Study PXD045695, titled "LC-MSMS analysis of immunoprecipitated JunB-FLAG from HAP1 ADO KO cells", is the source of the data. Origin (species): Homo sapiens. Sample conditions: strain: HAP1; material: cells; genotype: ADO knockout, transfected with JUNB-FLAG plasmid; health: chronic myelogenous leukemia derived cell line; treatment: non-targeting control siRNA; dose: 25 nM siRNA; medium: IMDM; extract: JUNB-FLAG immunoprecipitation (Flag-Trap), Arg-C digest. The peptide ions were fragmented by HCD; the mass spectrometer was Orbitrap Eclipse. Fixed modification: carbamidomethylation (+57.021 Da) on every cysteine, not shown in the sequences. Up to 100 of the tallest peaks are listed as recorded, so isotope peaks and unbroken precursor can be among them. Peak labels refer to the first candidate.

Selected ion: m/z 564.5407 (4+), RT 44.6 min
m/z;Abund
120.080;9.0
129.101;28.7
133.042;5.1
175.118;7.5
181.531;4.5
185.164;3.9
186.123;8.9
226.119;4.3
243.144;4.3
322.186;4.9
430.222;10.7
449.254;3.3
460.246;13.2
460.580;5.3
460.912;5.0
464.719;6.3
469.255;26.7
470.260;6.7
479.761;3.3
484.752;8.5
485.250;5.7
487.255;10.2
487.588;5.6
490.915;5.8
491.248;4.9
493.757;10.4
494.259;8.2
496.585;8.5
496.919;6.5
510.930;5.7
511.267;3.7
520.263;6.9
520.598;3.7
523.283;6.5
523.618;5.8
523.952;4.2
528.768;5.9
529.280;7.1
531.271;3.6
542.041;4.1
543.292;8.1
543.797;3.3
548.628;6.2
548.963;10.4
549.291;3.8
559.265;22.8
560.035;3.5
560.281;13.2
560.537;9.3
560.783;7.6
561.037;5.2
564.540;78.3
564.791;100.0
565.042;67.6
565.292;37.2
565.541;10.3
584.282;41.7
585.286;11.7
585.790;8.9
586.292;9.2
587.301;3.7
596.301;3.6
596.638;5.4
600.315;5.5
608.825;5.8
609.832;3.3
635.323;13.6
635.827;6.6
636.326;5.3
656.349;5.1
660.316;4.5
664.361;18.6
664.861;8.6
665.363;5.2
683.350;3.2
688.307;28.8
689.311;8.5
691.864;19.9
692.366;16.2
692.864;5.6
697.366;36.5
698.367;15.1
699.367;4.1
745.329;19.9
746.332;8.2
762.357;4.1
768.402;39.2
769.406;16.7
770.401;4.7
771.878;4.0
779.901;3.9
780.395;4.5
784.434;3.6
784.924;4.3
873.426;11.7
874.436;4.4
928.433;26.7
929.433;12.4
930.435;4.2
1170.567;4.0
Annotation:
175.118  y1
322.186  y2
469.255  y3
584.282  y4
697.366  y5
768.402  y6
928.433  y7
464.719  y7++
528.768  y8++
1170.567  y9
635.323  y10++
691.864  y11++
523.283  y13+++
430.222  b3
559.265  b4
688.307  b5
745.329  b6
873.426  b7
493.757  b8++
543.292  b9++
600.315  b10++
664.361  b11++
496.585  b12+++
779.901  b13++
520.263  b13+++
596.301  b15+++
683.350  y11-NH3++
484.752  b8-H2O++
531.271  a4
660.316  a5
560.035  precursor-H2O++++
560.281  precursor-NH3++++
564.540  precursor++++
186.123  int GK
243.144  int NK
120.080  Imm-F
133.042  Imm-C(cam)
470.260  y3 isotope
485.250  b8-H2O++ isotope
494.259  b8++ isotope
496.919  b12+++ isotope
520.598  b13+++ isotope
523.618  y13+++ isotope
523.952  y13+++ 2nd isotope
543.797  b9++ isotope
560.537  precursor-NH3++++ isotope
560.783  precursor-NH3++++ 2nd isotope
561.037  precursor-NH3++++ 3rd isotope
564.791  precursor++++ isotope
565.042  precursor++++ 2nd isotope
565.292  precursor++++ 3rd isotope
585.286  y4 isotope
586.292  y4 2nd isotope
587.301  y4 3rd isotope
596.638  b15+++ isotope
635.827  y10++ isotope
636.326  y10++ 2nd isotope
664.861  b11++ isotope
665.363  b11++ 2nd isotope
689.311  b5 isotope
692.366  y11++ isotope
692.864  y11++ 2nd isotope
698.367  y5 isotope
699.367  y5 2nd isotope
746.332  b6 isotope
769.406  y6 isotope
874.436  b7 isotope
929.433  y7 isotope
930.435  y7 2nd isotope
Top hit: RCLEEGKLVNKCALDFFR
Confidence: 99%
PTMs: only the fixed ones | Chemical formula: C98H159N29O28S2 | Theoretical neutral mass: 2254.1351 Da | Precursor mass error: -0.6 ppm | Intensity explained: 83% | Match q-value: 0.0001 | From protein: NADH dehydrogenase [ubiquinone] 1 alpha subcomplex subunit 8 (NDUFA8, P51970) | Position in protein: 55-72 | Order not shown by the fragments: R1-L3